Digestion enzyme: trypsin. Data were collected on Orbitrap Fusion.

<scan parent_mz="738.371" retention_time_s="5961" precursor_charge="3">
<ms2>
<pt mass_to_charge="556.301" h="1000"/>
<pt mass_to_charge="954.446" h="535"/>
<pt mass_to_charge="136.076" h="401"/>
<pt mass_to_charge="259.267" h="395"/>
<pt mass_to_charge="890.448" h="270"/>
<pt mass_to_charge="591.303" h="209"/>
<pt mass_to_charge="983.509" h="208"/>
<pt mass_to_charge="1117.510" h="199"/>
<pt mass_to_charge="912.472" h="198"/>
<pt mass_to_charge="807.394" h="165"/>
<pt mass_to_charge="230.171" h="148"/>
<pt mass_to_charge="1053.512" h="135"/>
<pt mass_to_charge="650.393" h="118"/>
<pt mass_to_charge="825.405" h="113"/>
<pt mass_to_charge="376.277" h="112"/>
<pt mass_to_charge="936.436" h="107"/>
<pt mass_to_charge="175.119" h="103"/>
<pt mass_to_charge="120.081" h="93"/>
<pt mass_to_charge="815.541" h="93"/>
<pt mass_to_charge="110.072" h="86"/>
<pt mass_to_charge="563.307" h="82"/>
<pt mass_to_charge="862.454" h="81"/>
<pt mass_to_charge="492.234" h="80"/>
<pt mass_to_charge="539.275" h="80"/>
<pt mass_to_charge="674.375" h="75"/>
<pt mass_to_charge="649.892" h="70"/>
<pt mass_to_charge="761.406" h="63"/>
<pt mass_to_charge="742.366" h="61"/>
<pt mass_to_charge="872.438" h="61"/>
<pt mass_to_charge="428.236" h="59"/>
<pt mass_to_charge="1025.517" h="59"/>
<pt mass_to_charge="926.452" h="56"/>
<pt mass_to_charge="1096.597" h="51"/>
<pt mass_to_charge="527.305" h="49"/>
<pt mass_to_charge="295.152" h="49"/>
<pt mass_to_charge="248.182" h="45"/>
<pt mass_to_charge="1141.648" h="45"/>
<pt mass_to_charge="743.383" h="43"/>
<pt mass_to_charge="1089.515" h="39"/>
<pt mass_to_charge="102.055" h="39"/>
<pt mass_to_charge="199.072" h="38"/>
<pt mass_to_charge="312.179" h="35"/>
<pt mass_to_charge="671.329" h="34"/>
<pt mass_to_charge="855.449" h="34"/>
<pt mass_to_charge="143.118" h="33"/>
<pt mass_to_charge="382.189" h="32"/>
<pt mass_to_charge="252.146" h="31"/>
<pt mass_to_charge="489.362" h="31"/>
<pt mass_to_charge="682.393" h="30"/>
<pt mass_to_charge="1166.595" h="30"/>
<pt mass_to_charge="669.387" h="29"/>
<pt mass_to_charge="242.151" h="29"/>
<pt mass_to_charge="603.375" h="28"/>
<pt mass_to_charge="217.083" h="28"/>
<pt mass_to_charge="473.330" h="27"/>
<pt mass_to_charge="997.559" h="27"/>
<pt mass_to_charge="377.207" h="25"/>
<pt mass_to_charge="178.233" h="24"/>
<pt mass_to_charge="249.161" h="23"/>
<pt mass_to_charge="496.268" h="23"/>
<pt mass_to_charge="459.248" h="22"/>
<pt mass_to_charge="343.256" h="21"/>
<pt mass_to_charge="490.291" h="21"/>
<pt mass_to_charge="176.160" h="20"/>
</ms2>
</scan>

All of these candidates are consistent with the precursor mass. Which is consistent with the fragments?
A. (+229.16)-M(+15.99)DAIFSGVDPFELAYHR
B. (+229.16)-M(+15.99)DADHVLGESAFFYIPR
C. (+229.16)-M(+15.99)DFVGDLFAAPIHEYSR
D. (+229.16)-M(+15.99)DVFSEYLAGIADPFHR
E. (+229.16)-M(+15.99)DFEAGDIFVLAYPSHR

D, (+229.16)-M(+15.99)DVFSEYLAGIADPFHR.

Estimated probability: 0.99
Annotated peaks: immonium E = 102.055, immonium H = 110.072, immonium F = 120.081, immonium Y = 136.076, y1 = 175.119, internal SE-H2O = 199.072, internal SE = 217.083, intact tag = 230.171, internal LAG = 242.151, y2-NH3 = 295.152, y2 = 312.179, b1 = 377.207, internal PFH = 382.189, b2-CH4SO = 428.236, y3 = 459.248, b2 = 492.234, b3-CH4SO = 527.305, y4-NH3 = 539.275, y4 = 556.301, a3 = 563.307, b3 = 591.303, y5 = 671.329, b4-CH4SO = 674.375, y6 = 742.366, b5-CH4SO = 761.406, b5-H2O = 807.394, b5 = 825.405, y7 = 855.449, b6-CH4SO = 890.448, y8 = 912.472, a6 = 926.452, b6-H2O = 936.436, b6 = 954.446, y9 = 983.509, b7-CH4SO = 1053.512, a7 = 1089.515, y10 = 1096.597, b7 = 1117.510, b8-CH4SO = 1166.595